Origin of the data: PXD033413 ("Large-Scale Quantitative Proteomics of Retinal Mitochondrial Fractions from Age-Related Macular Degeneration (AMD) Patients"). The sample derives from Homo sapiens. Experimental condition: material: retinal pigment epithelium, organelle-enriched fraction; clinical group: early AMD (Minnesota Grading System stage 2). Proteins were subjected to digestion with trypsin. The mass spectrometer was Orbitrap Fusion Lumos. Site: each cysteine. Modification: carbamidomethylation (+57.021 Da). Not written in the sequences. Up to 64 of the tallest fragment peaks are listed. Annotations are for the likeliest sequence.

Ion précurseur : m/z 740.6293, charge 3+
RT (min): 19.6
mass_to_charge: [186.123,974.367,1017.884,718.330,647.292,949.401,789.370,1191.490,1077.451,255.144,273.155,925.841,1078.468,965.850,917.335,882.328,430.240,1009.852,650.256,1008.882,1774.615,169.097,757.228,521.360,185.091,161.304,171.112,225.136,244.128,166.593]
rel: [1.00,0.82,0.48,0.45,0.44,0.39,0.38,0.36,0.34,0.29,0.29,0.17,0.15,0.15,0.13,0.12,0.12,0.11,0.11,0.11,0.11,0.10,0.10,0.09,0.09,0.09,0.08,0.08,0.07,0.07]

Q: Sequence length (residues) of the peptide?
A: The peptide is 20 residues long.

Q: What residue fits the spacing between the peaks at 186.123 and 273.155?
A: Peak-to-peak difference 87.032; matches serine (S), residue mass 87.032.

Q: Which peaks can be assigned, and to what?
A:
m/z 430.240: y4
m/z 647.292: y6 +GC
m/z 718.330: y7 +A
m/z 789.370: y8 +A
m/z 949.401: y9 +C
m/z 1077.451: y10 +Q
m/z 1191.490: y11 +N
m/z 882.328: y15^2
m/z 925.841: y16^2 +S
m/z 974.367: y17^2 +P
m/z 1017.884: y18^2 +S
m/z 186.123: b2 +GK
m/z 273.155: b3 +S
m/z 917.335: y16-NH3^2
m/z 1008.882: y18-H2O^2
m/z 169.097: b2-NH3
m/z 255.144: b3-H2O
m/z 965.850: b18-H2O^2
m/z 185.091: SP internal

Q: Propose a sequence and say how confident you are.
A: GKSPSDCCHNQCAAGCTGPR (prob. 99%)

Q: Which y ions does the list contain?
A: y4, y6, y7, y8, y9, y10, y11, y15, y16, y17 and y18.

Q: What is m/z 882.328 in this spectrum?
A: The identity of the m/z 882.328 peak is y15^2: the last 15 residues (DCCHNQCAAGCTGPR), charge 2+.

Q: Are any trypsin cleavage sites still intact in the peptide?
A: Uncut after K2; total 1.

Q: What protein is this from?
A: Epidermal growth factor receptor (EGFR, P00533), residues 225 to 244.